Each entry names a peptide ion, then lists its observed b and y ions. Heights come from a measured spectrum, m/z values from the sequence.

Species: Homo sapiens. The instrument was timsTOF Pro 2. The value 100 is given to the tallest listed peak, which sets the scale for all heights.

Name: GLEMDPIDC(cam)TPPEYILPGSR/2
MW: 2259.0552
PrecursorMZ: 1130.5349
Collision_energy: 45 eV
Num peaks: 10
416.225 45 y4+
529.309 100 y5+
546.223 17 b5+
642.393 28 y6+
643.276 9 b6+
756.360 19 b7+
1031.417 9 b9+
1031.552 21 y9+
1128.605 54 y10+
1132.465 10 b10+

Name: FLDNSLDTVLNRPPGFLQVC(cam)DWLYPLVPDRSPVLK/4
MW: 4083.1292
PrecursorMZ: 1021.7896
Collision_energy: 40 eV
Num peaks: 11
261.160 100 b2+
350.229 76 y6++
577.262 69 b5+
692.403 54 y12++
841.985 79 y14++
911.531 14 y8+
979.514 42 y16++
1005.489 15 b9+
1220.736 17 y11+
1232.616 59 b11+
1300.191 63 y22++

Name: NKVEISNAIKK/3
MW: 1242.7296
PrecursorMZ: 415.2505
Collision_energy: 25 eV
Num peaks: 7
459.329 100 y4+
471.256 33 b4+
565.351 58 y10++
573.372 44 y5+
584.340 15 b5+
660.404 78 y6+
773.488 16 y7+

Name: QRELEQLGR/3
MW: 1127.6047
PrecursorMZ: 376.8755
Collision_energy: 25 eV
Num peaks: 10
232.140 100 y2+
285.167 19 b2+
345.224 69 y3+
414.210 68 b3+
449.243 13 b7++
473.283 96 y4+
527.294 61 b4+
602.326 45 y5+
656.336 48 b5+
784.395 49 b6+

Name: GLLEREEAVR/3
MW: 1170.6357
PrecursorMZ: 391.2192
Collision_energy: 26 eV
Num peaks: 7
345.224 27 y3+
380.209 7 y6++
444.730 33 y7++
474.267 21 y4+
501.272 100 y8++
603.310 8 y5+
759.411 34 y6+

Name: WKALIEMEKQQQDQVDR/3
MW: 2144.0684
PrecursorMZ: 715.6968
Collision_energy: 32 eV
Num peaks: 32
290.146 53 y2+
315.182 84 b2+
386.219 17 b3+
389.214 22 y3+
499.303 21 b4+
508.741 54 y8++
517.273 43 y4+
572.789 23 y9++
612.387 8 b5+
629.337 10 b10++
632.300 40 y5+
637.310 23 y10++
693.366 62 b11++
702.830 23 y11++
741.429 19 b6+
760.358 45 y6+
767.352 10 y12++
814.909 19 b13++
823.894 30 y13++
872.470 20 b7+
880.436 67 y14++
888.417 35 y7+
915.954 100 y15++
980.002 32 y16++
985.986 38 b16++
1001.512 25 b8+
1016.476 36 y8+
1129.607 27 b9+
1144.571 21 y9+
1257.666 46 b10+
1273.613 40 y10+
1404.654 17 y11+

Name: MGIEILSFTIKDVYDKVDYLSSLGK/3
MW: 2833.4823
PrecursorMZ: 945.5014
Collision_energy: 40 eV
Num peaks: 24
302.153 28 b3+
317.218 36 y3+
431.196 94 b4+
491.282 25 y5+
544.280 66 b5+
555.314 76 y10++
657.364 56 b6+
744.396 34 b7+
767.430 25 y7+
882.457 14 y8+
972.520 11 y17++
977.024 31 b17++
981.525 32 y9+
1046.054 11 y18++
1089.570 100 y19++
1109.620 11 y10+
1146.112 28 y20++
1172.611 63 b20++
1202.654 55 y21++
1267.175 11 y22++
1323.718 32 y23++
1348.718 24 b12+
1352.228 15 y24++
1387.710 25 y12+

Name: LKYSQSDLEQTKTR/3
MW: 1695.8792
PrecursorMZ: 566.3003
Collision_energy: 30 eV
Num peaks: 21
276.167 54 y2+
404.262 64 y3+
405.250 87 b3+
438.251 36 y7++
492.282 59 b4+
505.309 100 y4+
539.280 58 y9++
603.310 71 y10++
620.340 59 b5+
633.368 96 y5+
646.826 88 y11++
647.320 67 b11++
728.357 86 y12++
762.410 83 y6+
792.405 63 y13++
822.399 13 b7+
875.495 61 y7+
990.521 67 y8+
1077.553 99 y9+
1205.612 13 y10+
1293.632 29 b11+

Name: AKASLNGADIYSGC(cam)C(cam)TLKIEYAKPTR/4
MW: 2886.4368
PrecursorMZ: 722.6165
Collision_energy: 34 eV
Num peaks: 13
271.176 81 b3+
357.201 58 b8++
471.293 37 b5+
609.864 52 y10++
735.415 13 y6+
740.403 78 y12++
835.369 13 b16++
848.929 63 y14++
864.457 15 y7+
892.445 87 y15++
973.977 100 y16++
977.541 30 y8+
1030.519 15 y17++

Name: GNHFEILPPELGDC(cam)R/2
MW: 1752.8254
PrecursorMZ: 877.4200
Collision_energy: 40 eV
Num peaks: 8
309.131 100 b3+
456.199 84 b4+
585.242 67 b5+
811.410 59 b7+
846.377 38 y7+
943.430 64 y8+
1298.641 16 y11+
1445.709 34 y12+